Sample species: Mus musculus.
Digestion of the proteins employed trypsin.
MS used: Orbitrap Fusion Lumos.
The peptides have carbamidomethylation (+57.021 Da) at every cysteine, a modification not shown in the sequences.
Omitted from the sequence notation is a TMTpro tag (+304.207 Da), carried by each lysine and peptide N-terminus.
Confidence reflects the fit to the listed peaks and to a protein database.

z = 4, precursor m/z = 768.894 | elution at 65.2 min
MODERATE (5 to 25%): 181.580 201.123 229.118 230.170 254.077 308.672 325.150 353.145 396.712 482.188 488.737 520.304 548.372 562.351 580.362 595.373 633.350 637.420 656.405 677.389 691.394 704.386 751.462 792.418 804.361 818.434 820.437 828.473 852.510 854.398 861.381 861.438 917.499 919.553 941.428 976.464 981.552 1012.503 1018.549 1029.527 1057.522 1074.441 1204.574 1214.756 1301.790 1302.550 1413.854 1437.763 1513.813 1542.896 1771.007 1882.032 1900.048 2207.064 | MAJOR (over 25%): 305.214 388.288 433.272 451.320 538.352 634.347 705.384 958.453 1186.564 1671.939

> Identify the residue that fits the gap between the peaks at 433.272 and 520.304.
The gap equals 87.032 and corresponds to serine (S), which has a residue mass of 87.032.

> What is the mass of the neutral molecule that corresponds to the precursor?
Subtract 1.00728 from the m/z and multiply the result by 4: 3071.547 Da.

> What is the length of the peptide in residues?
19 residues long.

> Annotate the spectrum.
451.32 y(1) +K, 538.35 y(2) +S, 637.42 y(3) +V, 751.46 y(4) +N, 852.51 y(5) +T, 981.55 y(6) +E, 1413.85 y(7) +K, 1542.90 y(8) +E, 1671.94 y(9) +E, 1771.01 y(10) +V, 1900.05 y(11) +E, 433.27 b(1) +Q, 520.30 b(2) +S, 634.35 b(3) +N, 705.38 b(4) +A, 792.42 b(5) +S, 1074.44 b(7) +S[Phospho]D, 1302.55 b(9) +VE, 1882.03 y(11)-H2O, 861.44 b(6)-H3PO4, 976.46 b(7)-H3PO4, 1204.57 b(9)-H3PO4, 677.39 a(4), 201.12 internal-VE-CO, 229.12 internal-VE, 562.35 internal-EK, 691.39 internal-EEK, 820.44 internal-EEKE, 305.21 cleaved tag

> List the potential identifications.
1. QSNASS[Phospho]DVEVEEKETNVSK [confident, 98%]